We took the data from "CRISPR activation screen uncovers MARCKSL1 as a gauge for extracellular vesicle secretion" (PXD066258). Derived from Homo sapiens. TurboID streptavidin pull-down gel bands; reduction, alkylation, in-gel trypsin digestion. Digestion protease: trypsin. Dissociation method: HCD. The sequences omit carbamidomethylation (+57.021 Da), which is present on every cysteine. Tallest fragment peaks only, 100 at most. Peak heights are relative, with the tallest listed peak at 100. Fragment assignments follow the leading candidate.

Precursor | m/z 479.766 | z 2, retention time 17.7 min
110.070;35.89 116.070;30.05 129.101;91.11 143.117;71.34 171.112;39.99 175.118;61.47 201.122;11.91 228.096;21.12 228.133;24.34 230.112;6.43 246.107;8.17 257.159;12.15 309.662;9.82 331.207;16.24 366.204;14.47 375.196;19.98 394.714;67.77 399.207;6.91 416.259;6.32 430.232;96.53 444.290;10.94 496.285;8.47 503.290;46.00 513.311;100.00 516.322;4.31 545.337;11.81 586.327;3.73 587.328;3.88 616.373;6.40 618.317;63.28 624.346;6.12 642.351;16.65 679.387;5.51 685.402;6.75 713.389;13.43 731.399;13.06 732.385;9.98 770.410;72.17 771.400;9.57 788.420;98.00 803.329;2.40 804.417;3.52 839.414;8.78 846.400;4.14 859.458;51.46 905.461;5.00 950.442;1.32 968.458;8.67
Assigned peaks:
mz,ion
175.118,y1 +R
375.196,y3 +AE
503.290,y4 +K
618.317,y5 +D
309.662,y5++
731.399,y6 +L
366.204,y6++
788.420,y7 +G
394.714,y7++
859.458,y8 +A
430.232,y8++
171.112,b2 +VA
228.133,b3 +G
713.389,y6-H2O
770.410,y7-H2O
771.400,y7-NH3
143.117,a2
Candidates, best first:
* VAGLDKAER, probability 0.99
Elemental formula: C40H71N13O14
Explained intensity: 62%
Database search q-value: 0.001
Protein match: Trifunctional purine biosynthetic protein adenosine-3 (GART, P22102)
Position in protein: 847-855
Species: Homo sapiens
Stretches of unproven order: A7-E8